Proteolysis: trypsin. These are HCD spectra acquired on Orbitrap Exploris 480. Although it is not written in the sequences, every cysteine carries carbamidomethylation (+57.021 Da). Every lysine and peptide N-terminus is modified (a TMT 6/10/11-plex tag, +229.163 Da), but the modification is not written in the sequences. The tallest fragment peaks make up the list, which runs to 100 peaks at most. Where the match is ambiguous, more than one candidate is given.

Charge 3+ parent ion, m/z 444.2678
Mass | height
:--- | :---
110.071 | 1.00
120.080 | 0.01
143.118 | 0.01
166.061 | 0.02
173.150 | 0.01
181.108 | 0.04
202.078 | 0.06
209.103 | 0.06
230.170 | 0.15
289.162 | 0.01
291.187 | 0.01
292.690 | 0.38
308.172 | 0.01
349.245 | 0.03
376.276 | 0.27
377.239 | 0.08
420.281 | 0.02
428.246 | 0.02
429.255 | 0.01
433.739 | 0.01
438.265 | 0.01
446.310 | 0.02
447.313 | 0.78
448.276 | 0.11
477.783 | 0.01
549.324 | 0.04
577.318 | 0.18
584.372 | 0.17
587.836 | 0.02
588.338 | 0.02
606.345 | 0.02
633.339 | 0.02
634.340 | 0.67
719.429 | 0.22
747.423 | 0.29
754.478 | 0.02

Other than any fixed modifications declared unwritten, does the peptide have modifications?
The answer is no.

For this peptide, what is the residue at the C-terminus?
Lysine, symbol K.

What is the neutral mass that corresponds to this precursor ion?
The calculation (m/z − 1.00728) × 3 returns 1329.782 Da.

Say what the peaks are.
{"y1": 376.276, "y2": 447.313, "y3": 584.372, "y3 2+": 292.690, "y5": 754.478, "y7 2+": 477.783, "b1": 377.239, "b2": 448.276, "b3": 577.318, "b4": 634.340, "b5": 747.423, "b6-H2O 2+": 433.739, "a1": 349.245, "a2": 420.281, "a3": 549.324, "a4": 606.345, "a5": 719.429, "precursor-H2O 3+": 438.265, "int(HA-CO)": 181.108, "int(HA)": 209.103, "int(GIH)": 308.172, "Imm-H": 110.071, "Imm-F": 120.080, "whole tag": 230.170}

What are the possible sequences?
FAEGIHAK (99%)

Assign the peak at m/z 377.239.
m/z 377.239 is labelled b1, which refers to the first residue (F), charge 1+.

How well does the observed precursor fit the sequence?
The m/z should be 444.2676 in theory, so the error is +0.4 ppm.

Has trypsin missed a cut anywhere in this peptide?
Missed cleavages: none.